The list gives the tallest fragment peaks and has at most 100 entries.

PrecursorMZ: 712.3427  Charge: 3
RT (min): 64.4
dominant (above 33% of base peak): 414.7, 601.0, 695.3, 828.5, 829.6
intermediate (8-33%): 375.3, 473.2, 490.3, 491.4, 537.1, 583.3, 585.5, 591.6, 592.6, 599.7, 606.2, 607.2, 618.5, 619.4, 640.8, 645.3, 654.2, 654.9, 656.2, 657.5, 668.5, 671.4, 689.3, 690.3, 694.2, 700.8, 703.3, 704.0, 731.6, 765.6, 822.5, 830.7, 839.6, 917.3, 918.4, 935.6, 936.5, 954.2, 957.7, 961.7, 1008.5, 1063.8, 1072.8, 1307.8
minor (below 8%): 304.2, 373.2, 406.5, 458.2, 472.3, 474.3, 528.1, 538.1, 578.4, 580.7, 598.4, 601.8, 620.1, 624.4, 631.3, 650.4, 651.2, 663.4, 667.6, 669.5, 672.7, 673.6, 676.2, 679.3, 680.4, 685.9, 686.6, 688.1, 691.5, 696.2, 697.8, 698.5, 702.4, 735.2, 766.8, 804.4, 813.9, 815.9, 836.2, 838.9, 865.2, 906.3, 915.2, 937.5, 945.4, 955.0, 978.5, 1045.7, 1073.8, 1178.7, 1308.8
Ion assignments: 375.3 y3 +SLR, 490.3 y4 +D, 618.5 y5 +Q, 731.6 y6 +L, 828.5 y7 +P, 957.7 y8 +E, 1072.8 y9 +D, 537.1 y9²⁺, 601.0 y10²⁺ +Q, 657.5 y11²⁺ +I, 765.6 y13²⁺ +TD, 954.2 y16²⁺ +TEF, 822.5 b7, 935.6 b8 +I, 1178.7 b10 +QD, 1307.8 b11 +E, 804.4 b7-H2O, 694.2 b12-H2O²⁺, 578.4 a5, 829.6 y7 iso1, 936.5 b8 iso1, 1073.8 y9 iso1, 1308.8 b11 iso1
Potential peptides:
- VETEFTDIQDEPLQDSLR [firm, 99%]
PTMs: none; Chemical formula: C91H143N23O36; Calculated monoisotopic mass: 2134.0066 Da; Precursor mass error: -0.2 ppm; Matched intensity: 40%; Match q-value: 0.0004; Protein: Zinc-ribbon domain-containing protein (SAMN02745229_03601, A0A1M6DWX7); Position in protein: 406-423; Organism: Butyrivibrio fibrisolvens; Precursor neutral mass: 2134.006 Da; Order not shown by the fragments: V1-E2, T3-F5, T6-D7, S16-R18

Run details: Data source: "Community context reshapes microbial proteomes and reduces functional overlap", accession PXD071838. The peptides result from digestion with trypsin. Fragmentation = CID. Expect fragment mass errors of up to 0.5 m/z.